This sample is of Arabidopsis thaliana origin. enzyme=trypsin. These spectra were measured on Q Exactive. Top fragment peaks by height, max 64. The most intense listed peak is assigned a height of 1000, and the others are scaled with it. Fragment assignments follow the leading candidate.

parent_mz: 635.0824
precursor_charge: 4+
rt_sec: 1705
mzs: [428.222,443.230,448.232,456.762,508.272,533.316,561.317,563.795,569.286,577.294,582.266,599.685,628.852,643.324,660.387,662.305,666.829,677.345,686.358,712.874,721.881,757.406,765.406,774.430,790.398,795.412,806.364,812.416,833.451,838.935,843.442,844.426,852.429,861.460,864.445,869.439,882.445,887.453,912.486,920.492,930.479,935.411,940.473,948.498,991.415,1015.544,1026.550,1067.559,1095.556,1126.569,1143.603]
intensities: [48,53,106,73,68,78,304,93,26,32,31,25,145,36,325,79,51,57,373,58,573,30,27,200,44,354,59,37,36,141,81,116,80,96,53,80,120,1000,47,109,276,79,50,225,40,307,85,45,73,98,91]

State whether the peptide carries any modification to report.
Nope.

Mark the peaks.
448.232 (b3); 508.272 (y9(2+)); 561.317 (b4); 563.795 (y10-17(2+)); 628.852 (y11(2+)); 660.387 (b5); 677.345 (y12-18(2+)); 686.358 (y12(2+)); 712.874 (y13-18(2+)); 721.881 (y13(2+)); 757.406 (b6-17); 774.430 (b6); 790.398 (y7); 795.412 (y14(2+)); 838.935 (y15(2+)); 843.442 (b7-18); 844.426 (b7-17); 861.460 (b7); 869.439 (y8-18); 882.445 (y16(2+)); 887.453 (y8); 920.492 (a8); 930.479 (b8-18); 948.498 (b8); 1015.544 (y9); 1095.556 (b9); 1126.569 (y10-17); 1143.603 (y10)

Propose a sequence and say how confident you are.
1) YRQLVNSSFADLQKPQTELDGK 99%

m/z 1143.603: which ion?
For m/z 1143.603, the assignment is y10: the last 10 residues (QKPQTELDGK), charge 1+.